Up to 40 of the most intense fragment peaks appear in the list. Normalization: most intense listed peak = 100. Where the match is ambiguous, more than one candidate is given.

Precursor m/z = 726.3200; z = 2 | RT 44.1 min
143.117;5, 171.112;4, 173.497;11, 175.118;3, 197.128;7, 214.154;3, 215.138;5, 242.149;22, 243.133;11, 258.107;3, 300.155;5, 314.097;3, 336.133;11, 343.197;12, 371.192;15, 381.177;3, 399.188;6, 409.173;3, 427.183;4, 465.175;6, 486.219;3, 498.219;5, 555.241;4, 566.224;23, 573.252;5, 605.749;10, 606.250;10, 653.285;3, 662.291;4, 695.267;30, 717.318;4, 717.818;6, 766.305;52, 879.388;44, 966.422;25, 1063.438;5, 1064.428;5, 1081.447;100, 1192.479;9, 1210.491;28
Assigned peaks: y9 at 1081.447; y6 at 766.305; y7 at 879.388; y5 at 695.267; y10 at 1210.491; y8 at 966.422; y4 at 566.224; b3 at 242.149; b4 at 371.192; a4 at 343.197; y2 at 336.133; internal LE at 243.133; y10++ isotope at 606.250; y10++ at 605.749; y10-H2O at 1192.479; y3 at 465.175; p-H2O++ isotope at 717.818; y9-NH3 at 1064.428; internal GLE at 300.155; internal GL-CO at 143.117; y9-H2O at 1063.438; internal LE-CO at 215.138; b6 at 573.252; y11++ at 662.291; b6-H2O at 555.241; internal GL at 171.112; p-H2O++ at 717.318; y1 at 175.118; b5 at 486.219; y11-H2O++ at 653.285; a3 at 214.154
Candidate sequences:
1) AGLEN[Deamidated]SLAETEC[Carboxymethyl]R: 99%
PTMs: deamidation on N5 and carboxymethylation on C12; Elemental formula: C57H94N16O26S; Calculated mass: 1450.6246 Da; Precursor error: +0.6 ppm; Explained intensity: 91%; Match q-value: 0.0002

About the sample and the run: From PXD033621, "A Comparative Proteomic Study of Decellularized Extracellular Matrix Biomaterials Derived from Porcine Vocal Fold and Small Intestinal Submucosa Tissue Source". Species: Sus scrofa. Recorded for this sample: material: vocal fold; treatment: native (not decellularized). Enzyme used for proteolysis: trypsin. For these measurements the instrument was Orbitrap Fusion.